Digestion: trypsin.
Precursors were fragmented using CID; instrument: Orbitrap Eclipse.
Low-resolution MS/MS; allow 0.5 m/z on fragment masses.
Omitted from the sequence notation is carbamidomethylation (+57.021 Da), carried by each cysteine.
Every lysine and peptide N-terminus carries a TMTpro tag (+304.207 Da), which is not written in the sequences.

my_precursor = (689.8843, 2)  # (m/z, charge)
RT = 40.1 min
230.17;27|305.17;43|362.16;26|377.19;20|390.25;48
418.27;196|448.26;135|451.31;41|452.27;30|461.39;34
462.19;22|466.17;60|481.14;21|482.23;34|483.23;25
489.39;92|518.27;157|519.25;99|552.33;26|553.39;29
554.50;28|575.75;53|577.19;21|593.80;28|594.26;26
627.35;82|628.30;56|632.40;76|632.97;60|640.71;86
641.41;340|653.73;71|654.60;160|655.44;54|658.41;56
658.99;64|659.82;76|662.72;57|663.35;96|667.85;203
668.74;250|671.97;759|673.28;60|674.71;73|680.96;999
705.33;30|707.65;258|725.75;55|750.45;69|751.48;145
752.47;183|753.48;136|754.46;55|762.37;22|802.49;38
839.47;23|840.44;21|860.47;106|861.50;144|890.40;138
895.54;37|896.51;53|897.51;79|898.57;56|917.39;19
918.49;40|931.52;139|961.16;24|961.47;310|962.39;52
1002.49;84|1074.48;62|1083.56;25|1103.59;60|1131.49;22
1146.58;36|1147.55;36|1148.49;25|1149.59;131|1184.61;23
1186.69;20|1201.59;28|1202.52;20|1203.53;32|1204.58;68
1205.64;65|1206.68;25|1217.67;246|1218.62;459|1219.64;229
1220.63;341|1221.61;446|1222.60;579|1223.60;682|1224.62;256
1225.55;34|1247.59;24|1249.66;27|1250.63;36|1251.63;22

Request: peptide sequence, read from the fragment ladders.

Precursor (2+) at m/z 689.8843: neutral mass 1377.754 Da.

y fragments, read from the C-terminus, starting with one water and one proton (19.018):
y? 377.19: +358.17 = a gap (residues unknown)
y? 448.26: +71.07 = A
y? 705.33: +257.07 = tentatively A + W, or C(+57.02) + P, or E + Q, or R + T, order unknown
y? 890.40: +185.07 = tentatively A + N, or G + Q, order unknown
y? 961.47: +71.07 = A
Taking the last y ion from MH+ leaves 417.29 = L/I with the terminal +304.21

b series, N-terminal residue first, counted from a proton (1.007):
b1 418.27: +417.26 = L/I with the terminal +304.21
b2 489.39: +71.12 = A
b? 802.49: +313.10 = a gap (residues unknown)
b? 931.52: +129.03 = E
b? 1002.49: +70.97 = A
b? 1103.59: +101.10 = T
b? 1204.58: +100.99 = T
From the last b ion to the whole peptide (MH+ - H2O): 156.17 = R

The complement of y 705.33 lies 128.05 from b 802.49: Q

Combined: LA(185.07 Da)QEATTR. These steps give only the mass of each gap. Read L as L or I.

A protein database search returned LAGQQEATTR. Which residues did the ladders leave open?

Gap 185.07 -> GQ (185.080)
Its calculated mass is 1377.754 Da, and the precursor gives 1377.754.

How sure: 0.99
Fragment matches: 377.19 (y3), 390.25 (a1), 418.27 (b1), 448.26 (y4), 461.39 (a2), 489.39 (b2), 518.27 (a3), 680.96 (p-H2O 2+), 705.33 (y6), 802.49 (b5), 890.40 (y8), 931.52 (b6), 961.47 (y9), 962.39 (y9 isotope), 1002.49 (b7), 1103.59 (b8), 1186.69 (b9-H2O), 1204.58 (b9), 1205.64 (b9 isotope)